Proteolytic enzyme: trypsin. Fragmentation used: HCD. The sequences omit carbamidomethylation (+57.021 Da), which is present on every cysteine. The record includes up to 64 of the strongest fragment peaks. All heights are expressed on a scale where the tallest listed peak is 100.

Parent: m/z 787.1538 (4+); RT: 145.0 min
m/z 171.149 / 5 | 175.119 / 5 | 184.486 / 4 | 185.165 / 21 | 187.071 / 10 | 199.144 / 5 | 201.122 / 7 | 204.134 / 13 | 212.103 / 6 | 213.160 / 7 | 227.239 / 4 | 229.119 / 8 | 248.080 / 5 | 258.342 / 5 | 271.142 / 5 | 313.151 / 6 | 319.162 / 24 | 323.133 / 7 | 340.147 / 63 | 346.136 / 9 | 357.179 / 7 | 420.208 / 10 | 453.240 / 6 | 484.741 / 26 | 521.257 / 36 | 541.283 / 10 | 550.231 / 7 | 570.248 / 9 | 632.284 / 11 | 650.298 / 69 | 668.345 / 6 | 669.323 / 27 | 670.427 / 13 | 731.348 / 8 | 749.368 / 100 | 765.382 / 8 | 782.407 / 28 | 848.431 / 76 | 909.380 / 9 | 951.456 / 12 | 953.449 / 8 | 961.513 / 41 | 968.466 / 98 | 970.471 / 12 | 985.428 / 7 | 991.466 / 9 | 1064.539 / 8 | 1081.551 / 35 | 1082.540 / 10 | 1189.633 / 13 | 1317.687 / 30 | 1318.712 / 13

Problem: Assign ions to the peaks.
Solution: 204.134 y2, 319.162 y3, 420.208 y4, 521.257 y5, 650.298 y6, 749.368 y7, 848.431 y8, 961.513 y9, 1189.633 y11, 1317.687 y12, 212.103 b2, 570.248 b5, 669.323 b6, 782.407 b7, 968.466 b9, 1081.551 b10, 632.284 y6-18, 731.348 y7-18, 323.133 b3-18, 765.382 b7-17, 951.456 b9-17, 1064.539 b10-17, 313.151 a3, 171.149 internal-VV-28, 185.165 internal-VL-28, 187.071 internal-GE, 199.144 internal-VV, 201.122 internal-TV, 213.160 internal-VL, 229.119 internal-DL, 271.142 internal-NGV, 346.136 internal-SSNG, 357.179 internal-QDL

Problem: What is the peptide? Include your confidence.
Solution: NPEQTVLGEIVGFSSNGVQDLLVVETTDGK - 0.99

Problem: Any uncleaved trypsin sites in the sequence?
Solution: None.

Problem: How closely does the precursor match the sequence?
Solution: Compared with the calculated m/z (787.1529), the error amounts to +1.1 ppm.